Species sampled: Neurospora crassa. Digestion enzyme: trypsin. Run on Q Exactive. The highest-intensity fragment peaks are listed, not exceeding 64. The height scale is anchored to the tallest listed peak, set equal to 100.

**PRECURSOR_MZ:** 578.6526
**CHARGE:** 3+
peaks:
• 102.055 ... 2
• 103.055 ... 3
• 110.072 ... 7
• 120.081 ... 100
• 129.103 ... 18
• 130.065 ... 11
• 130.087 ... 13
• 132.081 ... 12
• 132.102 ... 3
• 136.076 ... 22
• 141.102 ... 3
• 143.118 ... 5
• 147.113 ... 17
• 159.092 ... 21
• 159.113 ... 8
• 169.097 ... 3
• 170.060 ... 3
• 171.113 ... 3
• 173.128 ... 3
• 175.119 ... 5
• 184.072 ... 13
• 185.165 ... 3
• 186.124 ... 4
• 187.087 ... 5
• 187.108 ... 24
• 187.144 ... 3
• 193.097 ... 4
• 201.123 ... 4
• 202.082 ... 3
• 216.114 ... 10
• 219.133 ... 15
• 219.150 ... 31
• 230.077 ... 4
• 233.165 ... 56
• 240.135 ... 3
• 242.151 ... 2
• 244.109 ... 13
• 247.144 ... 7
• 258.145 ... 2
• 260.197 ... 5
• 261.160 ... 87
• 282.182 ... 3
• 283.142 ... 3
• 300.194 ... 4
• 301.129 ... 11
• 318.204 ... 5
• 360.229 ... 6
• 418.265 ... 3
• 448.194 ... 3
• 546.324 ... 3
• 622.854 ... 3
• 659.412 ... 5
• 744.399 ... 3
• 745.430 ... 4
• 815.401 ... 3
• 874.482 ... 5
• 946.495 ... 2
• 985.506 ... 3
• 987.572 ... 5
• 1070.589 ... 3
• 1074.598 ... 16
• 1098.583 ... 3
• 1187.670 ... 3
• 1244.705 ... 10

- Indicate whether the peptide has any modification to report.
  No, none to report.

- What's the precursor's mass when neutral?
  1732.936 Da = 3 × (m/z − 1.00728).

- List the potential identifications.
  VFGWGLSLERPTMIK - 99%

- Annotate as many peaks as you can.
  102.06 -> imm(E), 120.08 -> imm(F), 129.10 -> y1-18, 130.09 -> y1-17, 147.11 -> y1, 159.09 -> imm(W), 219.15 -> a2, 240.14 -> int(GLS-18), 247.14 -> b2, 258.15 -> int(GLS), 260.20 -> y2, 301.13 -> int(GWG), 622.85 -> y11^2, 744.40 -> y13^2, 874.48 -> y7, 987.57 -> y8, 1074.60 -> y9, 1244.71 -> y11